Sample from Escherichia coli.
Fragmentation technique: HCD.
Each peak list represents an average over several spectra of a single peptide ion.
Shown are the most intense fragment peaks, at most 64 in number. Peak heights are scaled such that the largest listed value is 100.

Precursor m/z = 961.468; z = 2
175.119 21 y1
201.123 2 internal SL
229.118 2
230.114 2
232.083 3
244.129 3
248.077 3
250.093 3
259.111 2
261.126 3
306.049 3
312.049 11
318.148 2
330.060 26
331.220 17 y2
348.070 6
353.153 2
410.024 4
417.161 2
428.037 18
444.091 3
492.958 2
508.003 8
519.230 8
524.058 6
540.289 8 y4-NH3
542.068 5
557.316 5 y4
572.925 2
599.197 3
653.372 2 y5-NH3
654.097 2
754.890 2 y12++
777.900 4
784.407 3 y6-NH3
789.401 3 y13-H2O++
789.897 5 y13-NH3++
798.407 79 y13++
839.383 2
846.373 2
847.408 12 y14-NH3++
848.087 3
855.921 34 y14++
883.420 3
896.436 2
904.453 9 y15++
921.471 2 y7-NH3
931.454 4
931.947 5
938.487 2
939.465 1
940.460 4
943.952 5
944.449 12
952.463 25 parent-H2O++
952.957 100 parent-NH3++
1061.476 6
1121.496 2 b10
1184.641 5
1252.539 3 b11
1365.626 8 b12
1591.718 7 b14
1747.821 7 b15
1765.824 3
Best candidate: NPDSSLNQQHMLPERR [very strong]
Formula: C78H128N28O27S
Calculated monoisotopic mass: 1920.9224 Da
Explained intensity: 65%
Cleavages seen: 9 of 15
Protein's organism: Escherichia coli
Order not fixed by the main ion series: S5-H10, P13-E14